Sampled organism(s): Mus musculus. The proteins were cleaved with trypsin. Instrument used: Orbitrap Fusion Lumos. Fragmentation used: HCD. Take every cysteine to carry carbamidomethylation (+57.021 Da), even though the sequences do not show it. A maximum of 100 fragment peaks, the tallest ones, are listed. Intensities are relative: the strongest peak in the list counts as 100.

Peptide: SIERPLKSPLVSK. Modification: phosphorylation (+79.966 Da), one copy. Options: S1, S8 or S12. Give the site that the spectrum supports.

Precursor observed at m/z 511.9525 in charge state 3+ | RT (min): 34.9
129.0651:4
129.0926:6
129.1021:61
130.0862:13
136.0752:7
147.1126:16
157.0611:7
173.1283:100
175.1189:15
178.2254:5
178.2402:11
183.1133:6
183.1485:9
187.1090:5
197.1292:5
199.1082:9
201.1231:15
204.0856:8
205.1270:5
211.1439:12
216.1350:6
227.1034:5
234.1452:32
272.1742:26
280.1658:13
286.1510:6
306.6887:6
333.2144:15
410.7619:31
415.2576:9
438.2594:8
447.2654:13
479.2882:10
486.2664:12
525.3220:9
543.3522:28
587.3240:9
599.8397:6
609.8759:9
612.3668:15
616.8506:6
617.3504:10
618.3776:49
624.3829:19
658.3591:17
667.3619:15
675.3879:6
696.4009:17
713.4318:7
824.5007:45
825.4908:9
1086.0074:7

It is on S8, making the peptide SIERPLKS[Phospho]PLVSK. y2 at 234.1452, y5^2+ at 272.1742 and y5 at 543.3522: consistent with S8, not with S12. Evidence: y11^2+ at 667.3619, b6 at 696.4009 and b7 at 824.5007. Fits S8. Does not fit S1.

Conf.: 99%
Explained peaks: a2 = 173.13; y1-H2O = 129.10; y11-H3PO4^2+ = 618.38; b7 = 824.50; y2 = 234.15; y5 = 543.35; y5^2+ = 272.17; y11-H2O^2+ = 658.36; b6 = 696.40; y1 = 147.11; y11^2+ = 667.36; b2 = 201.12; y3 = 333.21; y6-H3PO4 = 612.37; b8-H3PO4^2+ = 447.27; y1-NH3 = 130.09; b4 = 486.27; internal PL = 211.14; prec-H3PO4^3+ = 479.29; internal PL-CO = 183.15; internal ER = 286.15; y6-H3PO4^2+ = 306.69; y2-H2O = 216.14; b2-H2O = 183.11; internal VS = 187.11